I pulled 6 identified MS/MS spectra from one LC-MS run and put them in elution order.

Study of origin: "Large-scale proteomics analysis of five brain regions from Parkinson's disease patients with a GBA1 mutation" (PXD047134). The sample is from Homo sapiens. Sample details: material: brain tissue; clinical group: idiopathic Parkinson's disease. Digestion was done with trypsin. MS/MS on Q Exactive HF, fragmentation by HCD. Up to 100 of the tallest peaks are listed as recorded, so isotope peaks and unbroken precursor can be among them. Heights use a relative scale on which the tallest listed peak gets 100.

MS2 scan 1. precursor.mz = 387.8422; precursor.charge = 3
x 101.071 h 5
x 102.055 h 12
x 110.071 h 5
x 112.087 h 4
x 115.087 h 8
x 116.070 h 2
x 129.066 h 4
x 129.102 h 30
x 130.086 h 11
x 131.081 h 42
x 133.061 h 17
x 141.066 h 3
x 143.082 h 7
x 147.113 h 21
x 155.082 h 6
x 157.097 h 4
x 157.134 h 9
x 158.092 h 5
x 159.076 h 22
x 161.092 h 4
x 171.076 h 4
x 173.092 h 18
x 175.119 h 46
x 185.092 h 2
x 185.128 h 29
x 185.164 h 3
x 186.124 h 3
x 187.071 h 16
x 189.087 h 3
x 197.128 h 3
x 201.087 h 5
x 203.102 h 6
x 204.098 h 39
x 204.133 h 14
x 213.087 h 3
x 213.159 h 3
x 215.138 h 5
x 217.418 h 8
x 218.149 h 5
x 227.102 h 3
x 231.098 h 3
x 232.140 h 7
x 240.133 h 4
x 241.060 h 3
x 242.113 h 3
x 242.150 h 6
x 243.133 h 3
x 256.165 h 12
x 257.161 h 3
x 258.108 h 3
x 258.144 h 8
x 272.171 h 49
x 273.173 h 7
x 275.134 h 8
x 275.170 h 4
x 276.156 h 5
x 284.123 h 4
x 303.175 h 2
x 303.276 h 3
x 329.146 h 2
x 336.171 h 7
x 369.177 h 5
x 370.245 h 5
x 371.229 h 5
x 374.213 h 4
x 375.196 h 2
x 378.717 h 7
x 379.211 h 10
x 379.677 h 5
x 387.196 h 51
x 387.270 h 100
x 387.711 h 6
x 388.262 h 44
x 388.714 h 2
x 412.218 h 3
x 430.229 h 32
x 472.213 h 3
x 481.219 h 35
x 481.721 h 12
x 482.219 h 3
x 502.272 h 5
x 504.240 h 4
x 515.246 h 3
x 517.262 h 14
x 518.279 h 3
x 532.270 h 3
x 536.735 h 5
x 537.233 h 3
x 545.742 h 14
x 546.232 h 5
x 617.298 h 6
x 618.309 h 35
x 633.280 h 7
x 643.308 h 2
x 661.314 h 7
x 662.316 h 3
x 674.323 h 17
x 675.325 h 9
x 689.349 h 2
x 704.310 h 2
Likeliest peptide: AEGEREEEGR - 98%
Source protein: Microtubule-associated protein 1A (MAP1A, P78559); Residues: 1912-1921; Residues the ladder does not order: E4-E8
Assignments: y1 (175.119), y2 (232.140), y8²⁺ (481.219), y9²⁺ (545.742), b2 (201.087), b3 (258.108), y1-NH3 (158.092), y4-H2O (472.213), y6-NH3²⁺ (379.677), y9-H2O²⁺ (536.735), a2 (173.092), Imm-E (102.055), Imm-R-NH3 (112.087), y8²⁺ M+1 (481.721), y8²⁺ M+2 (482.219), y9-H2O²⁺ M+1 (537.233)

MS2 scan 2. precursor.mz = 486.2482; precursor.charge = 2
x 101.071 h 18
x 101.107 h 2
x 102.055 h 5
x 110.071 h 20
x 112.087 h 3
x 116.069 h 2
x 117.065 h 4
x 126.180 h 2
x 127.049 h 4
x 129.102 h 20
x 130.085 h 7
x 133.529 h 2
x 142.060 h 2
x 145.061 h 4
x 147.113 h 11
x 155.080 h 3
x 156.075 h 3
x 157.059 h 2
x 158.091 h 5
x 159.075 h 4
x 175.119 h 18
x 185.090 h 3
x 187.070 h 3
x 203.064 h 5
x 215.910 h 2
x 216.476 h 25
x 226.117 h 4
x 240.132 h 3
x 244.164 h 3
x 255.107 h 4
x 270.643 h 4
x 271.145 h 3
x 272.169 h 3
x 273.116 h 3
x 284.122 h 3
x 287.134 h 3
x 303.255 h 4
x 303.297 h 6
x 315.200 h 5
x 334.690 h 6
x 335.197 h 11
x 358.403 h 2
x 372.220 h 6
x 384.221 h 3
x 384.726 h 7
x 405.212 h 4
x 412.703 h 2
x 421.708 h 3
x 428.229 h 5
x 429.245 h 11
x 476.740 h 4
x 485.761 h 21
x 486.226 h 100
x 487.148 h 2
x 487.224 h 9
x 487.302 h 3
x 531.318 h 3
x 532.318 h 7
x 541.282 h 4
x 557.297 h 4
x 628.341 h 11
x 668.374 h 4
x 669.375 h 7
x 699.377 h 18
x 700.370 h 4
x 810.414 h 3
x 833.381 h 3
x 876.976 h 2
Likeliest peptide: GSQAAQGGPAK - 99%
Source protein: Calcium/calmodulin-dependent protein kinase kinase 1 (CAMKK1, Q8N5S9); Residues: 178-188; Residues the ladder does not order: G1-S2, P9-A10
Assignments: y1 (147.113), y3 (315.200), y4 (372.220), y5 (429.245), y6 (557.297), y7 (628.341), y8 (699.377), b2 (145.061), b3 (273.116), y1-H2O (129.102), y1-NH3 (130.085), y6-NH3²⁺ (270.643), y9-NH3 (810.414), b2-H2O (127.049), b3-H2O (255.107), a2 (117.065), internal-GPA (226.117), internal-SQA (287.134), Imm-Q (101.071), Imm-K (101.107), y6-NH3²⁺ M+1 (271.145)

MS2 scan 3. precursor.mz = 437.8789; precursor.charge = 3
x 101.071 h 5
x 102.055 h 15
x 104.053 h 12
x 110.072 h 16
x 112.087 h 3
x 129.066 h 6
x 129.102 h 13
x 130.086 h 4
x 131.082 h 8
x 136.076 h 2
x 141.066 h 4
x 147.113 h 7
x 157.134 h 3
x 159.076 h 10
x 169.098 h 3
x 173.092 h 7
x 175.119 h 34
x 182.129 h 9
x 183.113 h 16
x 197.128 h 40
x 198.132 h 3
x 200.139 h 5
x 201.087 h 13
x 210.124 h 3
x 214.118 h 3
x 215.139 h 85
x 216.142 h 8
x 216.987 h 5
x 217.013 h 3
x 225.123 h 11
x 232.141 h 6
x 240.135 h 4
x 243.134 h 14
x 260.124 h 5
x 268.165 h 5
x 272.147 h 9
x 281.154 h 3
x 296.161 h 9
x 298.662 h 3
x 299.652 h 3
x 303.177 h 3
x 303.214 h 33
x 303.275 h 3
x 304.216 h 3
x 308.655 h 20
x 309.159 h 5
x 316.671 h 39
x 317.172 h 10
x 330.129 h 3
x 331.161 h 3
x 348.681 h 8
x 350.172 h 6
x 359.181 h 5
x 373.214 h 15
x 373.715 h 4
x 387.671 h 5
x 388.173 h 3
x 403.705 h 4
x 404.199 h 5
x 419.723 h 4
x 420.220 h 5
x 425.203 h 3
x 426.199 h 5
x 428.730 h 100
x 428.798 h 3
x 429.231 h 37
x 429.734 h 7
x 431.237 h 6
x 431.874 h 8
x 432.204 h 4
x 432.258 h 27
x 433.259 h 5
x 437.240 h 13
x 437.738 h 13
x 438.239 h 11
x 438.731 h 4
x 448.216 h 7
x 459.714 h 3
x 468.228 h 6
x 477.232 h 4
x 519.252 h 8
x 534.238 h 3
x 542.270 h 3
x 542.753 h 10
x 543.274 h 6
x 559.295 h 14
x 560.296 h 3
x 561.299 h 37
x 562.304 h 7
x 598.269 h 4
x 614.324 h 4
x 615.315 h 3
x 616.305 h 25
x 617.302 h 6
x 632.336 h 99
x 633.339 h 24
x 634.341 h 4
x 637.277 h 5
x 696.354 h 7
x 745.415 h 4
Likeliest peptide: QVMEQHQQQR - 99%
Source protein: Ena/VASP-like protein (EVL, Q9UI08); Residues: 140-149; Residues the ladder does not order: Q1-V2, E4-Q5
Assignments: y1 (175.119), y2 (303.177), y3 (431.237), y4 (559.295), y5 (696.354), y5²⁺ (348.681), y7²⁺ (477.232), y8²⁺ (542.753), y4-NH3 (542.270), y6-NH3²⁺ (404.199), y7-H2O²⁺ (468.228), y8-NH3²⁺ (534.238), b2-H2O (210.124), b5-H2O (598.269), a1 (101.071), a2 (200.139), precursor-H2O³⁺ (431.874), Imm-E (102.055), Imm-M (104.053), Imm-H (110.072), Imm-R-NH3 (112.087), precursor-H2O³⁺ M+1 (432.204), y4 M+1 (560.296)

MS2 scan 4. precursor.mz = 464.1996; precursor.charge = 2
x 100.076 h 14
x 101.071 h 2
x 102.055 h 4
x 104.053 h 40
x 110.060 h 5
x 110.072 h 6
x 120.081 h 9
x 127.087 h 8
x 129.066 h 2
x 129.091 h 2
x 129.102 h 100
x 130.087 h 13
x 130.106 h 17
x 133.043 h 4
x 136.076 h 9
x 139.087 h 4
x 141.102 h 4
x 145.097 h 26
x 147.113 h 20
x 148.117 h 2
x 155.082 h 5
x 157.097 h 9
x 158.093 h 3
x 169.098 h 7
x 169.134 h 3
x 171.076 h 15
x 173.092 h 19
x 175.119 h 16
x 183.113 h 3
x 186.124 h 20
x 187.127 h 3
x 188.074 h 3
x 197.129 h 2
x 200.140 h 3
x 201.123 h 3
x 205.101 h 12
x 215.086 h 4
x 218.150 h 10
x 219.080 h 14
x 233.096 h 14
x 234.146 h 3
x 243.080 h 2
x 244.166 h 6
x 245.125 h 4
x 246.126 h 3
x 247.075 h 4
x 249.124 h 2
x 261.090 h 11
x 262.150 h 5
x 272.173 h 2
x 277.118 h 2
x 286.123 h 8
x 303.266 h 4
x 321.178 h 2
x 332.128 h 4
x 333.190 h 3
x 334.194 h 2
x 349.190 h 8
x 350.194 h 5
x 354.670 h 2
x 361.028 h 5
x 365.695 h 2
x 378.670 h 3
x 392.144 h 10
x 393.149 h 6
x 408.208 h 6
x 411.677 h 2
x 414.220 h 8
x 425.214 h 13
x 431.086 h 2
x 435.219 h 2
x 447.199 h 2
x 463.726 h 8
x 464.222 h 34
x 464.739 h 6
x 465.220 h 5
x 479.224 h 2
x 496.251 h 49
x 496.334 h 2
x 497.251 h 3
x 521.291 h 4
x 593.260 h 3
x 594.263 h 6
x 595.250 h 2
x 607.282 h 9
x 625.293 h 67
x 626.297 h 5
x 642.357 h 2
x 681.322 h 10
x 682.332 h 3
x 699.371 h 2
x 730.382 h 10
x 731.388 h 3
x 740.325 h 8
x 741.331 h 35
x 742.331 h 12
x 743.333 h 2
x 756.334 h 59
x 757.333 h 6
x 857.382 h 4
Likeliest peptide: DMC[+57.0215]LSSSK - 90%
Source protein: Synaptic vesicle glycoprotein 2B (SV2B, Q7L1I2); Residues: 139-146; Residues the ladder does not order: D1-M2
Assignments: y1 (147.113), y2 (234.146), y3 (321.178), y4 (408.208), y5 (521.291), y6 (681.322), b2 (247.075), y1-H2O (129.102), y1-NH3 (130.087), a2 (219.080), Imm-M (104.053), Imm-C(cam) (133.043), y1-H2O M+1 (130.106), y1 M+1 (148.117), y6 M+1 (682.332)
Probably co-isolated: ATMEAYSR, 2+, precursor 464.71. Ions: b2 (173.092), y1 (175.119), y2 (262.150), y3 (425.214), y4 (496.251), y5 (625.293), y6 (756.334), y7 (857.382)

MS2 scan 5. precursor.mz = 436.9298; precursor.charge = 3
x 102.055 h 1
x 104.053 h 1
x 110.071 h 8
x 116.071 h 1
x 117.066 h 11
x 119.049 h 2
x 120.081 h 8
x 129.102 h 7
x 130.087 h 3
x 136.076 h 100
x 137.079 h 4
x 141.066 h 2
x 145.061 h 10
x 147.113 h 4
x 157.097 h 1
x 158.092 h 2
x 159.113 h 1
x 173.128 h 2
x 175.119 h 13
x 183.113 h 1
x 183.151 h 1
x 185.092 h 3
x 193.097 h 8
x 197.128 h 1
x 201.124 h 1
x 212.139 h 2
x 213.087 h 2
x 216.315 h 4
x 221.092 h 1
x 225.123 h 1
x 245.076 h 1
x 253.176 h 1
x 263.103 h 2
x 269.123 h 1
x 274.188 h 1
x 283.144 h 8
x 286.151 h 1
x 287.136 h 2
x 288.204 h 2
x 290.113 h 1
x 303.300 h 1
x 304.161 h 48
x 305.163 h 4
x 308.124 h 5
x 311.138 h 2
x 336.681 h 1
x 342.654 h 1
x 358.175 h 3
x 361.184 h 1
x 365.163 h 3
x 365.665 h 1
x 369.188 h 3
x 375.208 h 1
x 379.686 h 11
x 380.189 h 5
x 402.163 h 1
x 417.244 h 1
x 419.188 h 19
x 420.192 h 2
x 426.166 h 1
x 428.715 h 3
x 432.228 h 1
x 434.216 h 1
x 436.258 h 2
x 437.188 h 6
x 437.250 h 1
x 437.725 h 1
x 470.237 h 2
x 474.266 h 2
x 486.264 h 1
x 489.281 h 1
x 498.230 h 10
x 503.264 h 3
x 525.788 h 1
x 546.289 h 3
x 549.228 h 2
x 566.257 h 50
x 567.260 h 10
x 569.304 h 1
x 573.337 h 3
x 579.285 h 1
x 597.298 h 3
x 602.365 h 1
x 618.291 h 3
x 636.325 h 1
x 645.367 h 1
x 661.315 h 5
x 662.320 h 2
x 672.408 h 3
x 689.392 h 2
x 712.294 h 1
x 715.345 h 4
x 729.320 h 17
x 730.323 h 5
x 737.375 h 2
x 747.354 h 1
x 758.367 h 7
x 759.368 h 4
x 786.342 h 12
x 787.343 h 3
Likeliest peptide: KIQLHSSQVLR - 90%
Source protein: Catenin delta-2 (CTNND2, Q9UQB3); Residues: 703-713; Residues the ladder does not order: K1-H5, S7-V9
Assignments: y1 (175.119), y2 (288.204), y5 (602.365), y6 (689.392), y1-NH3 (158.092), y6-NH3²⁺ (336.681), y9-NH3²⁺ (525.788), Imm-H (110.071)
Probably co-isolated: RPDEVPDAGPMK, 3+, precursor 437.88. Ions: y1 (147.113), b3 (369.188), y3 (375.208), y4 (432.228), b4 (498.230), y5 (503.264), b5 (597.298), y6 (618.291), y7 (715.345)

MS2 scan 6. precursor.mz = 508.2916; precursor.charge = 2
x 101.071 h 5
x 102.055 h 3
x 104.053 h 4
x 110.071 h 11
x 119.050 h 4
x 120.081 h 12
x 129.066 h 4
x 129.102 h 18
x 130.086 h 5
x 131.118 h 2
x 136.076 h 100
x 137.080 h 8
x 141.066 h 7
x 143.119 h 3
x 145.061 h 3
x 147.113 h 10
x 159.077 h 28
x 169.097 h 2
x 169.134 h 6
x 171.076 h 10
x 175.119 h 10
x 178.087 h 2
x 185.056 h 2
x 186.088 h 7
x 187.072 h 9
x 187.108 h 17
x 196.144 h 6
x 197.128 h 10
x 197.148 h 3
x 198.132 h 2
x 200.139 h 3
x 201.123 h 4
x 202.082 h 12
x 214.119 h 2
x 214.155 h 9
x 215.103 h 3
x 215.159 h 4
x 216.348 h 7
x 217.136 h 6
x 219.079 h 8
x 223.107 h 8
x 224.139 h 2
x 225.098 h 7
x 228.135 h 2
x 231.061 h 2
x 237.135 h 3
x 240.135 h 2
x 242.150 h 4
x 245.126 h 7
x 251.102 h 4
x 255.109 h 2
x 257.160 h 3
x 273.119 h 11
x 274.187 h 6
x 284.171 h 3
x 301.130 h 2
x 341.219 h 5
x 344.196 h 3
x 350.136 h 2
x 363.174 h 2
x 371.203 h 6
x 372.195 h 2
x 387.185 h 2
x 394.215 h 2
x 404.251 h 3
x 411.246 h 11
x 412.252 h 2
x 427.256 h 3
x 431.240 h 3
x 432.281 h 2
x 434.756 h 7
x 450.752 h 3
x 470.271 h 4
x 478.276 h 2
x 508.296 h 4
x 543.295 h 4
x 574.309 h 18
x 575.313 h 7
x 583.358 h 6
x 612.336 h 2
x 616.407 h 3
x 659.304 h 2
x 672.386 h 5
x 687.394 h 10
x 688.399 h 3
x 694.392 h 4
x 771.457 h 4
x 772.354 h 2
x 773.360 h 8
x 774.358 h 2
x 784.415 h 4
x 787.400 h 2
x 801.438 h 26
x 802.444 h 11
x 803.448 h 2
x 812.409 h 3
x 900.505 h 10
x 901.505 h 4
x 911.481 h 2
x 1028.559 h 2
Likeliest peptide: FPVIQHFK - 85%
Source protein: Serine/threonine-protein phosphatase 2A activator (PTPA, Q15257); Residues: 338-345; Residues the ladder does not order: I4-Q5, H6-F7
Assignments: y1 (147.113), y3 (431.240), y5 (672.386), y6 (771.457), y7²⁺ (434.756), b2 (245.126), b3 (344.196), y1-H2O (129.102), y1-NH3 (130.086), a2 (217.136), Imm-Q (101.071), Imm-H (110.071), Imm-F (120.081)
Probably co-isolated: DAYSGGAVNLYHVR, 3+, precursor 507.92. Ions: y1 (175.119), b2 (187.072), y2 (274.187), b3 (350.136), y3 (411.246), y4 (574.309), y5 (687.394), y6 (801.438), y7 (900.505), y9 (1028.559)